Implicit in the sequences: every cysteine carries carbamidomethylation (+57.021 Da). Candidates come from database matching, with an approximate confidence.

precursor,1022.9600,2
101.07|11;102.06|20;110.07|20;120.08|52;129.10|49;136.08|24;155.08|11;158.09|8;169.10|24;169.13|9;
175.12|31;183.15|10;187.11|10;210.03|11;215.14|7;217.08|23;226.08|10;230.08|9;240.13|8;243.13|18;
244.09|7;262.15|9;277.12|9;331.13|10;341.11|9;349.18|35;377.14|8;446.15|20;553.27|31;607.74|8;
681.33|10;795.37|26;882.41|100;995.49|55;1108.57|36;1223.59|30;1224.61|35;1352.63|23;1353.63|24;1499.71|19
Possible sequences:
1. VSEN(deam)DFEDLLSNQGFSSR	confident, 98%
Mods: deamidation on N4
Matched intensity: 67%
Bonds covered: 13 of 17
From protein: Cyclin-G-associated kinase (GAK, O14976)
Species: Homo sapiens
Labelled peaks: {"y8": 882.41, "y9": 995.49, "F immonium": 120.08, "y10": 1108.57, "y3": 349.18, "y5": 553.27, "y1": 175.12, "y11": 1223.59, "y7": 795.37, "b2-H2O": 169.10, "y12 M+1": 1353.63, "SE internal": 217.08, "y12": 1352.63, "E immonium": 102.06, "y13": 1499.71, "Q immonium": 101.07, "b2": 187.11, "y6": 681.33, "FE internal": 277.12, "y2": 262.15, "y1-NH3": 158.09}

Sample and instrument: The biological material was derived from Homo sapiens. Recorded for this sample: material: peripheral blood mononuclear cells; treatment: untreated control; extract: nuclear proteins; method: Q Exactive LC-MS/MS. Enzyme used for proteolysis: trypsin. Acquired with HCD fragmentation.